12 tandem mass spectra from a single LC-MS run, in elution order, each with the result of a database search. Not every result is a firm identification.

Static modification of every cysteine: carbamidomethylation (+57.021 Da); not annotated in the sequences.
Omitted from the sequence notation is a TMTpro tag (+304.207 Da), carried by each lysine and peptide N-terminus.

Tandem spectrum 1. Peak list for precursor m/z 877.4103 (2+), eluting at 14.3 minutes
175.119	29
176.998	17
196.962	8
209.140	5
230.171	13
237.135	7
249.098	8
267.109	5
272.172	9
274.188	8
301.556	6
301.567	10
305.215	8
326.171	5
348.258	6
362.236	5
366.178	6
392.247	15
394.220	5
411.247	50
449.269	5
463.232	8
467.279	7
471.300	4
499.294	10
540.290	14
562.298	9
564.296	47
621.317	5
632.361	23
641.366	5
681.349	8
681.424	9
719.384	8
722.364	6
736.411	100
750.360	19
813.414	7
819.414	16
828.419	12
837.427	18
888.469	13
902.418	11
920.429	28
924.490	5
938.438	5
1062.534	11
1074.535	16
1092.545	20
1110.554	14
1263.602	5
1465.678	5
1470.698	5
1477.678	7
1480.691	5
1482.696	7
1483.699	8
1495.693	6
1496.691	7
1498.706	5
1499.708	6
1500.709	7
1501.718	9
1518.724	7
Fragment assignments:
175.12 → y1
274.19 → y2
411.25 → y3
540.29 → y4
736.41 → y6
392.25 → b1
449.27 → b2
564.30 → b3
621.32 → b4
750.36 → b5
394.22 → y3-NH3
719.38 → y6-NH3
1092.55 → y10-H3PO4
920.43 → b7-H3PO4
722.36 → a5
828.42 → prec-H3PO4(2+)
209.14 → HV-CO internal
237.14 → HV internal
249.10 → EH-H2O internal
267.11 → EH internal
326.17 → PVE internal
366.18 → VEH internal
463.23 → PVEH internal
562.30 → PVEHV internal
305.22 → cleaved tag
Suggested sequence: SGDGEST(ph)PVEHVR
Chance of being right: 85%
Close rivals: SGDGES(ph)TPVEHVR, 15%

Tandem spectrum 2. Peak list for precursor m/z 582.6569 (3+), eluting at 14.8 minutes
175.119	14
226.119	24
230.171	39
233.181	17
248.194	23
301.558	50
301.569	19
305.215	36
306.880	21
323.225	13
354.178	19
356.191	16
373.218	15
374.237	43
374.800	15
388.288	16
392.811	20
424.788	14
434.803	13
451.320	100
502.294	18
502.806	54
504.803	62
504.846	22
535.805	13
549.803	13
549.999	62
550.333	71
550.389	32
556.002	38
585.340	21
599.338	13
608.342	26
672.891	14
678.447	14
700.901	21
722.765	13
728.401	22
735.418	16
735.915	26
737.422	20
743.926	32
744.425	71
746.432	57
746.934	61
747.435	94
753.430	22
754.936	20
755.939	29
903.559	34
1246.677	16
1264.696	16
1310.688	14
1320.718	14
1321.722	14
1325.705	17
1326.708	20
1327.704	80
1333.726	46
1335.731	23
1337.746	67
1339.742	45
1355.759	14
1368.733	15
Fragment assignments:
451.32 → y1
550.39 → y2
678.45 → y3
903.56 → y5
502.29 → b2-H3PO4
373.22 → b4-H3PO4(2+)
549.80 → b7-H3PO4(2+)
599.34 → b8-H3PO4(2+)
550.00 → prec-H3PO4(3+)
305.22 → cleaved tag
550.33 → prec-H3PO4(3+) 13C
Suggested sequence: S(ph)QSRPQQVK
Chance of being right: 85%
Close rivals: SQS(ph)RPQQVK, 10%

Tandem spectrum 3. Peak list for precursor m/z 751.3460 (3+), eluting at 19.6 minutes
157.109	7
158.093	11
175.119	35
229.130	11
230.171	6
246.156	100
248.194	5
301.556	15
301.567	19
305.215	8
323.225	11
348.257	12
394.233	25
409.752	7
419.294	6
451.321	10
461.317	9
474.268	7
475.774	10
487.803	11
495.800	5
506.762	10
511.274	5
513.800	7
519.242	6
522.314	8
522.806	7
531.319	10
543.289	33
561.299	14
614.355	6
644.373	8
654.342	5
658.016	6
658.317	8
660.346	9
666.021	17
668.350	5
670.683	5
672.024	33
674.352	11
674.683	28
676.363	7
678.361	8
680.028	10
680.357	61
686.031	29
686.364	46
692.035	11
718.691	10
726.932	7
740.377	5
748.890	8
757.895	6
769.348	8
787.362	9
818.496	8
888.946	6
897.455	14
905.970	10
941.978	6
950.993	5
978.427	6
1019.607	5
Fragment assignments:
175.12 → y1
246.16 → y2
474.27 → y4
461.32 → b1
522.81 → b6(2+)
157.11 → y1-H2O
158.09 → y1-NH3
229.13 → y2-NH3
543.29 → y5-H3PO4
658.32 → y6-H3PO4
787.36 → y7-H3PO4
513.80 → b6-H2O(2+)
718.69 → prec-H3PO4(3+)
305.22 → cleaved tag
Suggested sequence: RGWRPSS(ph)REDS(ph)VEAR
Chance of being right: 55%
Close rivals: RGWRPS(ph)SREDS(ph)VEAR, 35%; RGWRPS(ph)S(ph)REDSVEAR, 10%

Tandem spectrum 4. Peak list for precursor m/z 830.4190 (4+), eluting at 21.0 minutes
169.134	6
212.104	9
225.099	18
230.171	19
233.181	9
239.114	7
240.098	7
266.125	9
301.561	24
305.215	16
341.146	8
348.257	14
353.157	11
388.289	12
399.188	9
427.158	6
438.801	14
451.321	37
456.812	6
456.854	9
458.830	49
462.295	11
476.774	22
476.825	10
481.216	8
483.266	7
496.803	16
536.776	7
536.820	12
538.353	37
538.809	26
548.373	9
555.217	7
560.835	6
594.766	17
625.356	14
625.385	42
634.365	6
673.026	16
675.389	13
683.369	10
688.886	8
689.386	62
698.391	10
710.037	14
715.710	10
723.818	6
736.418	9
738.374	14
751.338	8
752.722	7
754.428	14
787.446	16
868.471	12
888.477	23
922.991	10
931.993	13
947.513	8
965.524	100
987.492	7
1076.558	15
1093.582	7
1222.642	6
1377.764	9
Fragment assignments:
451.32 → y1
538.35 → y2
625.39 → y3
754.43 → y4
868.47 → y5
965.52 → y6
483.27 → y6(2+)
1093.58 → y7
462.30 → b3(2+)
738.37 → b7(2+)
736.42 → y4-H2O
947.51 → y6-H2O
1076.56 → y7-NH3
496.80 → b4-H3PO4(2+)
560.84 → b5-H3PO4(2+)
625.36 → b6-H3PO4(2+)
1377.76 → b7-H3PO4
689.39 → b7-H3PO4(2+)
787.45 → b9-H3PO4(2+)
888.48 → b11-H3PO4(2+)
931.99 → b12-H3PO4(2+)
212.10 → PN internal
225.10 → SH internal
266.13 → HQ internal
341.15 → PNE internal
353.16 → SHQ internal
399.19 → PVSD internal
427.16 → SDSH internal
481.22 → SHQQ internal
305.22 → cleaved tag
Suggested sequence: GKES(ph)QEQPVSDSHQQPNESSK
Chance of being right: 99%
Close rivals: -

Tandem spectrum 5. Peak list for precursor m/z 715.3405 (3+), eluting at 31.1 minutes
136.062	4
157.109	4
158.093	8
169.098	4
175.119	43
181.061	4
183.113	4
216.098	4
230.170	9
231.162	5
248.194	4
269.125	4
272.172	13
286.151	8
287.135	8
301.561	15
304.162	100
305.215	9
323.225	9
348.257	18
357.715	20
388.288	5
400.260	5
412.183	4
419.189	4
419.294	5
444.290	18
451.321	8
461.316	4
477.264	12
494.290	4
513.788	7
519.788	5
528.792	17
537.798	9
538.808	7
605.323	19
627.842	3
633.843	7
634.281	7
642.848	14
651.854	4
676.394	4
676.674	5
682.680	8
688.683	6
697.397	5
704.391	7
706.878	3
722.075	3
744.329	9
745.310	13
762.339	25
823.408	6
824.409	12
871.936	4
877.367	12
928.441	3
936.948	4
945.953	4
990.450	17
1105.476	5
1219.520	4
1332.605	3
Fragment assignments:
175.12 → y1
304.16 → y2
419.19 → y3
634.28 → y5
762.34 → y6
877.37 → y7
990.45 → y8
1105.48 → y9
1219.52 → y10
1332.61 → y11
461.32 → b1
231.16 → b1(2+)
157.11 → y1-H2O
158.09 → y1-NH3
286.15 → y2-H2O
287.14 → y2-NH3
744.33 → y6-H2O
745.31 → y6-NH3
357.72 → b4-H3PO4(2+)
528.79 → b7-H3PO4(2+)
642.85 → b9-H3PO4(2+)
706.88 → b10-H3PO4(2+)
871.94 → b13-H3PO4(2+)
682.68 → prec-H3PO4(3+)
216.10 → QS internal
305.22 → cleaved tag
Suggested sequence: RPSS(ph)LNDLDQSQDER
Chance of being right: 70%
Close rivals: RPS(ph)SLNDLDQSQDER, 30%

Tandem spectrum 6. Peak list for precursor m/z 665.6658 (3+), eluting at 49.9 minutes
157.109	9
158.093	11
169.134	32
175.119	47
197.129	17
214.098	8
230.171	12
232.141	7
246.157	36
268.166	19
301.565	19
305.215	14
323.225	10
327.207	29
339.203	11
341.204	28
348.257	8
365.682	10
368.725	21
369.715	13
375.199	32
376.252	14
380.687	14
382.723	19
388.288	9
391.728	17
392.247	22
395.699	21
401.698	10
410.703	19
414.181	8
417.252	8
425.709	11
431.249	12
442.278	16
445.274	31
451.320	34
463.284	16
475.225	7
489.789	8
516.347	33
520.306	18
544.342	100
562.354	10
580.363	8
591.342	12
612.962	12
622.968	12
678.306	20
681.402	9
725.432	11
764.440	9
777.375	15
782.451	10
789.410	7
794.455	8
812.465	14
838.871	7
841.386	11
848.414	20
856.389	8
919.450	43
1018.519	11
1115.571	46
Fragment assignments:
175.12 → y1
246.16 → y2
375.20 → y3
678.31 → y6
777.38 → y7
848.41 → y8
919.45 → y9
1018.52 → y10
1115.57 → y11
376.25 → b1
157.11 → y1-H2O
158.09 → y1-NH3
445.27 → b2-H3PO4
544.34 → b3-H3PO4
681.40 → b4-H3PO4
341.20 → b4-H3PO4(2+)
782.45 → b5-H3PO4
391.73 → b5-H3PO4(2+)
489.79 → b7-H3PO4(2+)
348.26 → a1
169.13 → PV-CO internal
197.13 → PV internal
268.17 → PVA internal
339.20 → PVAA internal
305.22 → cleaved tag
Suggested sequence: AS(ph)VHTPVAAVTSDEAR
Chance of being right: 60%
Close rivals: ASVHT(ph)PVAAVTSDEAR, 40%

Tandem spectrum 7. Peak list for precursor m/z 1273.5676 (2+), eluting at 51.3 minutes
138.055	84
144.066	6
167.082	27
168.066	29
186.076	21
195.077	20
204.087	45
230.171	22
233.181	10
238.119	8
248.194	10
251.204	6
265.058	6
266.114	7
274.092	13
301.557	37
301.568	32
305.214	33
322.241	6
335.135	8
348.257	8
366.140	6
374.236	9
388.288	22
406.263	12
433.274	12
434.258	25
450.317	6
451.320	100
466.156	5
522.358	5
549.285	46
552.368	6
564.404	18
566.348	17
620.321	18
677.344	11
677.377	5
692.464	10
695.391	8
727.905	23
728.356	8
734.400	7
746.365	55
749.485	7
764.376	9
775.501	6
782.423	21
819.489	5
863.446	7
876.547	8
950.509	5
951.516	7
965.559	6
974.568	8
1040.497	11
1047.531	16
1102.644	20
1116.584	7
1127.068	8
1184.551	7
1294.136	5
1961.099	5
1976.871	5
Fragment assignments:
451.32 → y1
564.40 → y2
692.46 → y3
434.26 → b1
549.29 → b2
620.32 → b3
677.34 → b4
764.38 → b5
775.50 → y4-CH4SO
876.55 → y5-CH4SO
1102.64 → y7-CH4SO
746.37 → b5-H2O
406.26 → a1
305.21 → cleaved tag
Suggested sequence: EDAGSPS(ph)QGS(ph)PETM(ox)QLK
Chance of being right: 35%
Close rivals: EDAGSPSQGS(ph)PET(ph)M(ox)QLK, 15%; EDAGS(ph)PSQGS(ph)PETM(ox)QLK, 15%; EDAGSPS(ph)QGSPET(ph)M(ox)QLK, 10%

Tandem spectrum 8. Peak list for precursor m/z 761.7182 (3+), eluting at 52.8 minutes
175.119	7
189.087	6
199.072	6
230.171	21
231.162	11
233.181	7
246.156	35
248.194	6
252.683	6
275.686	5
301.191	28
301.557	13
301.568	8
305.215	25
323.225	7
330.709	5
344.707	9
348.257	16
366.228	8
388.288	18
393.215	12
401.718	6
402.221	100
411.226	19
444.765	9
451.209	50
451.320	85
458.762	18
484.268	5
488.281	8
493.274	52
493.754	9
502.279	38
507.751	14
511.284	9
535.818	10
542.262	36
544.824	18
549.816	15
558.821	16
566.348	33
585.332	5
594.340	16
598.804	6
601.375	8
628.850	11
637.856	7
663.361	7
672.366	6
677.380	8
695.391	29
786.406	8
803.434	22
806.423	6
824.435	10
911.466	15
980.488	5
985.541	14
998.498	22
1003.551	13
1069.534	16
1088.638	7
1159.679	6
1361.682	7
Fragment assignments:
451.32 → y1
566.35 → y2
695.39 → y3
824.44 → y4
911.47 → y5
998.50 → y6
1069.53 → y7
231.16 → b1(2+)
451.21 → b5(2+)
507.75 → b6(2+)
677.38 → y3-H2O
806.42 → y4-H2O
980.49 → y6-H2O
601.38 → b3-H3PO4
301.19 → b3-H3PO4(2+)
344.71 → b4-H3PO4(2+)
803.43 → b5-H3PO4
402.22 → b5-H3PO4(2+)
458.76 → b6-H3PO4(2+)
1003.55 → b7-H3PO4
502.28 → b7-H3PO4(2+)
542.26 → b7-H2O(2+)
558.82 → b8-H3PO4(2+)
598.80 → b8-H2O(2+)
594.34 → b9-H3PO4(2+)
637.86 → b10-H3PO4(2+)
305.22 → cleaved tag
Suggested sequence: RAS(ph)SDLSIASSEEDK
Chance of being right: 95%
Close rivals: -

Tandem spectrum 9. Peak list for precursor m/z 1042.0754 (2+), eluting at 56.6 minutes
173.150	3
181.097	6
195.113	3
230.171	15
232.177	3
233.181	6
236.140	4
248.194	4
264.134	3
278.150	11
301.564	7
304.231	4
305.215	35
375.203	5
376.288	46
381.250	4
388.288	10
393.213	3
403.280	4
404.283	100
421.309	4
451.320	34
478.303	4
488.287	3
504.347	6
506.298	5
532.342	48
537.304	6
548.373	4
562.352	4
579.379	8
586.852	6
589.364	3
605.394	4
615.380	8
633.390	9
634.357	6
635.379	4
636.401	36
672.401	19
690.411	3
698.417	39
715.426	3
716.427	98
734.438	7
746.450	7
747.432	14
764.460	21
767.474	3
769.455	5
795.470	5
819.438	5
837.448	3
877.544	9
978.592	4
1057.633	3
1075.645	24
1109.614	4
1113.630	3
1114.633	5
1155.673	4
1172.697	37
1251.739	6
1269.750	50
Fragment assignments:
451.32 → y1
579.38 → y2
636.40 → y3
764.46 → y4
877.54 → y5
978.59 → y6
1075.65 → y7
1172.70 → y8
586.85 → y8(2+)
1269.75 → y9
635.38 → y9(2+)
404.28 → b1
532.34 → b2
633.39 → b3
562.35 → y2-NH3
746.45 → y4-H2O
747.43 → y4-NH3
1057.63 → y7-H2O
1155.67 → y8-NH3
1251.74 → y9-H2O
615.38 → b3-H2O
716.43 → b4-H3PO4
376.29 → a1
504.35 → a2
605.39 → a3
195.11 → PP internal
393.21 → PPPT internal
506.30 → PPPTI internal
537.30 → PPTIQ internal
634.36 → PPPTIQ internal
305.22 → cleaved tag
Suggested sequence: VQTT(ph)PPPTIQGQK
Chance of being right: 98%
Close rivals: -

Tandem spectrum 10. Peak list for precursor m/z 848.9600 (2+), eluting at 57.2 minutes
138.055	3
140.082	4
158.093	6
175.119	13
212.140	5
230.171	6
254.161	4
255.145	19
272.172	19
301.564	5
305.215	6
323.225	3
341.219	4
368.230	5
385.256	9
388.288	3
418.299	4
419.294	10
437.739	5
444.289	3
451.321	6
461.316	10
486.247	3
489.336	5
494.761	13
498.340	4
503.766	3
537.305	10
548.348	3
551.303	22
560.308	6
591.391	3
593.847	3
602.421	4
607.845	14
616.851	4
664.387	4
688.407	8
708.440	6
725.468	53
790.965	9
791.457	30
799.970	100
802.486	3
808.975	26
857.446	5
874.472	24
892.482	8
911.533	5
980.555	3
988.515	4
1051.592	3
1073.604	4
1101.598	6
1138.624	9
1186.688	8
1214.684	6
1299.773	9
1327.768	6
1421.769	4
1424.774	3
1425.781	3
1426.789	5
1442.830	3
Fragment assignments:
175.12 → y1
272.17 → y2
385.26 → y3
498.34 → y4
725.47 → y6
911.53 → y8
461.32 → b1
548.35 → b2
158.09 → y1-NH3
254.16 → y2-H2O
255.15 → y2-NH3
368.23 → y3-NH3
708.44 → y6-NH3
980.56 → y9-H3PO4
1051.59 → y10-H3PO4
1138.62 → y11-H3PO4
688.41 → b4-H3PO4
874.47 → b6-H3PO4
437.74 → b6-H3PO4(2+)
988.52 → b7-H3PO4
494.76 → b7-H3PO4(2+)
1101.60 → b8-H3PO4
551.30 → b8-H3PO4(2+)
1214.68 → b9-H3PO4
607.85 → b9-H3PO4(2+)
1327.77 → b10-H3PO4
664.39 → b10-H3PO4(2+)
591.39 → a3
799.97 → prec-H3PO4(2+)
341.22 → NLI internal
305.22 → cleaved tag
Suggested sequence: RSAS(ph)ADNLILPR
Chance of being right: 99%
Close rivals: -

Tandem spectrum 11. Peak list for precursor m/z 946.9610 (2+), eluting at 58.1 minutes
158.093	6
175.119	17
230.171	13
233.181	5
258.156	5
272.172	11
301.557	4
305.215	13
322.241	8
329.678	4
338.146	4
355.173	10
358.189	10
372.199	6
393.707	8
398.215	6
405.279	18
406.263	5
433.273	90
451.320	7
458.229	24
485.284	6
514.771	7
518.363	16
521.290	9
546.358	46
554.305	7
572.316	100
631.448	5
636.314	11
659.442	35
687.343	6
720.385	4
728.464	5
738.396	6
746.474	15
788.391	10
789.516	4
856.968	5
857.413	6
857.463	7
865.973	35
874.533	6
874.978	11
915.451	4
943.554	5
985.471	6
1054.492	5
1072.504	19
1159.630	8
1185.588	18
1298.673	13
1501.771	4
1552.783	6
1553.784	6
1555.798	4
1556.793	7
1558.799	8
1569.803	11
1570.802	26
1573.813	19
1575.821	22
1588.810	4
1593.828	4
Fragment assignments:
175.12 → y1
636.31 → y5
433.27 → b1
546.36 → b2
659.44 → b3
746.47 → b4
874.53 → b5
158.09 → y1-NH3
258.16 → y2-CH4SO
372.20 → y3-CH4SO
485.28 → y4-CH4SO
572.32 → y5-CH4SO
687.34 → y6-CH4SO
788.39 → y7-CH4SO
728.46 → b4-H2O
943.55 → b6-H3PO4
1159.63 → b8-H3PO4
405.28 → a1
518.36 → a2
631.45 → a3
305.22 → cleaved tag
Suggested sequence: QILSQS(ph)TDSLNM(ox)R
Chance of being right: 80%
Close rivals: QILSQST(ph)DSLNM(ox)R, 20%

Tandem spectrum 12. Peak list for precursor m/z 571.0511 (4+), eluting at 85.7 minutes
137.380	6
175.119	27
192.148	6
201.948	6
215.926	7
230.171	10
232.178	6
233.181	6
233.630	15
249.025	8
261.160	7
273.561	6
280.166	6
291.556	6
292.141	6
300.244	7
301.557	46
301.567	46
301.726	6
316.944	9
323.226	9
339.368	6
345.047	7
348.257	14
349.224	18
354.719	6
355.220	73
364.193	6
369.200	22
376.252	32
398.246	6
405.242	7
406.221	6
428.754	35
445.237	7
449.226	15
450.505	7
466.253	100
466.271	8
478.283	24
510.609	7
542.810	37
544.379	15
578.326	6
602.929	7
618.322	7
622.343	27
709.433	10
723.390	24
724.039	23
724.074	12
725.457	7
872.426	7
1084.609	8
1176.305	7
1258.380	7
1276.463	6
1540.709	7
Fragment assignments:
175.12 → y1
369.20 → y3
466.25 → y4
233.63 → y4(2+)
622.34 → y6
723.39 → y7
376.25 → b1
709.43 → b4
355.22 → b4(2+)
428.75 → b5(2+)
478.28 → b6(2+)
1084.61 → b7
542.81 → b7(2+)
449.23 → y4-NH3
445.24 → y9-H3PO4(2+)
348.26 → a1
544.38 → a3
292.14 → PGH internal
Suggested sequence: APVHFVEPLS(ph)PTGVPGHR
Chance of being right: 98%
Close rivals: -

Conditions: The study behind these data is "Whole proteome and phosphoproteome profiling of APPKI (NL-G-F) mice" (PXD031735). The sample was obtained from Mus musculus. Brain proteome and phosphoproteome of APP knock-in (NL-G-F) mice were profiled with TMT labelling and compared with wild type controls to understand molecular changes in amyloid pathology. The sample: material: brain. The digesting enzyme was trypsin. Tandem mass spectra were obtained on Q Exactive HF by means of HCD fragmentation.